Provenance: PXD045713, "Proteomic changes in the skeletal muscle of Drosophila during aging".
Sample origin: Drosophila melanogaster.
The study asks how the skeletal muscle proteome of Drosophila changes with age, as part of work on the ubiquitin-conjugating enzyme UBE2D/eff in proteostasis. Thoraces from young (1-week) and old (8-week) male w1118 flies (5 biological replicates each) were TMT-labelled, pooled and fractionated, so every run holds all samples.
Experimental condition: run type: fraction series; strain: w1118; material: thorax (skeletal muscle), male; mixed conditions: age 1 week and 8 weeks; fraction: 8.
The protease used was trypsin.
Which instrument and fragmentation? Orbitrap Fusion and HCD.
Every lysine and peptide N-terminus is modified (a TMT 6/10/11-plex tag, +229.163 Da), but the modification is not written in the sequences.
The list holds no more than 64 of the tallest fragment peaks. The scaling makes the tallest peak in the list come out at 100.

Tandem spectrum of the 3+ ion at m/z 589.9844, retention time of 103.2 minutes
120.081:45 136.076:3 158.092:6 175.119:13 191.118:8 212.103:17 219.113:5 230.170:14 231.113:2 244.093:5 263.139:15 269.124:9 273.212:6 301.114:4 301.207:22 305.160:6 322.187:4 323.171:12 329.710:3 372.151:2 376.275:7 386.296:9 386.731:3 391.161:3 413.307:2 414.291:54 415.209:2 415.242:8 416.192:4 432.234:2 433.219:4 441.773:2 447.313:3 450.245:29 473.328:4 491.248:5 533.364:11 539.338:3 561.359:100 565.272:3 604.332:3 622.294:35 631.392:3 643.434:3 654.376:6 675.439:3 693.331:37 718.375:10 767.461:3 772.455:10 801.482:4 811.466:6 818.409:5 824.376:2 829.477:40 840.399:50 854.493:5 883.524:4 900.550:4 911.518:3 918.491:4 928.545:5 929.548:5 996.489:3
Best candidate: AIFPNGVFAGDQFR (prob. 99%)
Mods: only the fixed ones
Molecular formula: C80[13C]4H123N20[15N]O21
Calculated monoisotopic mass: 1766.9307 Da
Precursor error: +0.4 ppm
Explained intensity: 82%
Protein's organism: Drosophila melanogaster
Residues whose order the peaks leave open: P4-N5
Marked peaks:
b3: 561.359
b2: 414.291
y7: 840.399
imm(F): 120.081
b6: 829.477
y6: 693.331
y5: 622.294
y3: 450.245
b1: 301.207
PN internal: 212.103
intact tag: 230.170
y1: 175.119
a3: 533.364
b5: 772.455
PNG internal: 269.124
a2: 386.296
FA-CO internal: 191.118
y2-NH3: 305.160
a1: 273.212
y1-NH3: 158.092
b6-H2O: 811.466
b7 13C: 929.548
FA internal: 219.113
b7: 928.545
DQ internal: 244.093
y2: 322.187
a7: 900.550
GDQ internal: 301.114
y3-NH3: 433.219
a6: 801.482
FPNG internal: 416.192
y4: 565.272
y9: 996.489
b7-NH3: 911.518
DQF internal: 391.161
AGDQ internal: 372.151
y3-H2O: 432.234